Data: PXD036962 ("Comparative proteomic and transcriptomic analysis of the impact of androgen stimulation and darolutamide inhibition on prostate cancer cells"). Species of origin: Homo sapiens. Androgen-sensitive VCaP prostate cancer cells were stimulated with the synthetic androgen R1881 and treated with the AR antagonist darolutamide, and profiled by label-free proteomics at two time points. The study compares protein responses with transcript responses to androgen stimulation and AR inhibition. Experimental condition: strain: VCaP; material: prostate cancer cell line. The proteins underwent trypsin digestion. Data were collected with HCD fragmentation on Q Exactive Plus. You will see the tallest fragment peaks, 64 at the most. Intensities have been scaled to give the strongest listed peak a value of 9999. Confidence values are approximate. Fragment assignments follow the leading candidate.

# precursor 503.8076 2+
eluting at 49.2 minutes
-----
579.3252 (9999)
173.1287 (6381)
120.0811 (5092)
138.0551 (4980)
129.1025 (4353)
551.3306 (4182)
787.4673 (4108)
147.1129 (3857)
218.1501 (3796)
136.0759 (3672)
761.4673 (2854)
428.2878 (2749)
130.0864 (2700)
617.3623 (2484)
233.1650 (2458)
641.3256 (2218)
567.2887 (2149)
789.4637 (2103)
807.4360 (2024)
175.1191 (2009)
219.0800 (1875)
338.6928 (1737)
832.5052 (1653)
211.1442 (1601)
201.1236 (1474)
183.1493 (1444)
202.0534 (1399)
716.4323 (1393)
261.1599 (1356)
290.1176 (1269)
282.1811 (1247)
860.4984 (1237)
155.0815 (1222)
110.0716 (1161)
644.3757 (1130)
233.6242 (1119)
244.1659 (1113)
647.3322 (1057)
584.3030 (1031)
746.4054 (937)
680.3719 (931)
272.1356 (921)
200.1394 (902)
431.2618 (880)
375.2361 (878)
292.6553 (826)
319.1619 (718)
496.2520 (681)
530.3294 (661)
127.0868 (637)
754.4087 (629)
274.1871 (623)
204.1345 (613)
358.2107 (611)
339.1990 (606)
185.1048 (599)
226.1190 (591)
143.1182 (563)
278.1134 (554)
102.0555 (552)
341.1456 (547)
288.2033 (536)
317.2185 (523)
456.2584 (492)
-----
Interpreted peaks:
y1-H2O: 129.1025
y1-NH3: 130.0864
y1: 147.1129
b1: 185.1048
y2-H2O: 200.1394
y2-NH3: 201.1236
y2: 218.1501
b4++: 233.6242
b2: 272.1356
internal PLA: 282.1811
b6++: 338.6928
y4: 428.2878
a5: 551.3306
b5: 579.3252
a7: 761.4673
b7: 789.4637
a8: 832.5052
b8: 860.4984
Sequences that fit: {"(fo)-RSPPIPLAK": "65%", "RS(fo)PPIPLAK": "15%", "another sequence or form": "20%"}
Positional isomers that this scan does not fully resolve.
Neutral mass: 1005.601 Da